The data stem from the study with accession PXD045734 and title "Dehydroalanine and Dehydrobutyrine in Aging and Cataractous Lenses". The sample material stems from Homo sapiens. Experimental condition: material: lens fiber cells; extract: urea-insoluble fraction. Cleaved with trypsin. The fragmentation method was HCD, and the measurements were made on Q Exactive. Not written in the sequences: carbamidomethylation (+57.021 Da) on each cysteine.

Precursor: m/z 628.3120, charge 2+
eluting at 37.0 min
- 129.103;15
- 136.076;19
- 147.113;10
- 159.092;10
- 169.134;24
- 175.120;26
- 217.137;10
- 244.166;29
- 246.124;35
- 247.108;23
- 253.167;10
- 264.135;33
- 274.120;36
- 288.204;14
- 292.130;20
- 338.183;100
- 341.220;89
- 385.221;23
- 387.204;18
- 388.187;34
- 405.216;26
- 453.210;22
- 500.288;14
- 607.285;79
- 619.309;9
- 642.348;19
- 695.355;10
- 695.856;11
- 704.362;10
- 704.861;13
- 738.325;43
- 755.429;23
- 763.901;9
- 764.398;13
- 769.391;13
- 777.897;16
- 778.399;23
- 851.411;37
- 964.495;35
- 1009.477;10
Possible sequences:
- QYLLMPGDYR [99%]
PTMs: none | Molecular formula: C57H86N14O16S | Calculated monoisotopic mass: 1254.6067 Da | Matched intensity: 54% | Protein match: Gamma-crystallin D (CRYGD, P07320) | Organism: Homo sapiens | Observed mass: 1254.609 Da
Assigned peaks: 175.120 -> y1; 338.183 -> y2; 453.210 -> y3; 607.285 -> y5; 738.325 -> y6; 851.411 -> y7; 964.495 -> y8; 292.130 -> b2; 405.216 -> b3; 274.120 -> b2-H2O; 387.204 -> b3-H2O; 388.187 -> b3-NH3; 500.288 -> b4-H2O; 264.135 -> a2; 619.309 -> precursor-H2O++; 136.076 -> Imm-Y